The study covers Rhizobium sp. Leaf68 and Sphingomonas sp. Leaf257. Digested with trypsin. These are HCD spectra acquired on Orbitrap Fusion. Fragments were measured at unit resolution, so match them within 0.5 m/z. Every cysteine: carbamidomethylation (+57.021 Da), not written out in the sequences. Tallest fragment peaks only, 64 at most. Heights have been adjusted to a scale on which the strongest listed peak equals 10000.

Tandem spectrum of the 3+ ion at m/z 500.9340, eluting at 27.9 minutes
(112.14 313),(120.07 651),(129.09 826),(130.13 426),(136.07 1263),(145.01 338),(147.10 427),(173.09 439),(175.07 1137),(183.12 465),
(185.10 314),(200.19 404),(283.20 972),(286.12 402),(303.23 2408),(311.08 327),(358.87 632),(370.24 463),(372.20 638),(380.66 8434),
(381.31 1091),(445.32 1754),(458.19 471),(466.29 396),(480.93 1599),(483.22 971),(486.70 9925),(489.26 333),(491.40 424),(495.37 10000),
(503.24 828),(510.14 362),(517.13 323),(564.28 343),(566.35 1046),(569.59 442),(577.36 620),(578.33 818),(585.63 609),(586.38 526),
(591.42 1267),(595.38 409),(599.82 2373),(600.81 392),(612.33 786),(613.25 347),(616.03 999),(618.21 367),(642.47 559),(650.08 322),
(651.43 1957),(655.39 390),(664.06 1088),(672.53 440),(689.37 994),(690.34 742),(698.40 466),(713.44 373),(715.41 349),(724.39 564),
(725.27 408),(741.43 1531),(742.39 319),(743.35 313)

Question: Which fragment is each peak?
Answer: 175.07 = y1, 303.23 = y2, 503.24 = y4, 380.66 = y6^2, 445.32 = y7^2, 566.35 = y9^2, 616.03 = y10^2, 651.43 = y11^2, 200.19 = b1, 136.07 = b2^2, 370.24 = b3, 483.22 = b4, 612.33 = b5, 741.43 = b6, 599.82 = b10^2, 664.06 = b11^2, 286.12 = y2-17, 466.29 = b4-17, 613.25 = b5 M+1

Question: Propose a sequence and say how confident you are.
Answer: (carb)-RAVLEETRAEQR
Assignment confidence: probable
Also possible: none

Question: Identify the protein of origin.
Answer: 30S ribosomal protein S1 (rpsA, A0A147J5T8, Sphingomonas sanguinis), residues 178 to 189; the same sequence is also encoded elsewhere (other genes: 2).

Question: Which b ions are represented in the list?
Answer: b1, b2, b3, b4, b5, b6, b10 and b11.

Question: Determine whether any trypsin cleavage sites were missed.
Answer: 2, located after R1 and R8.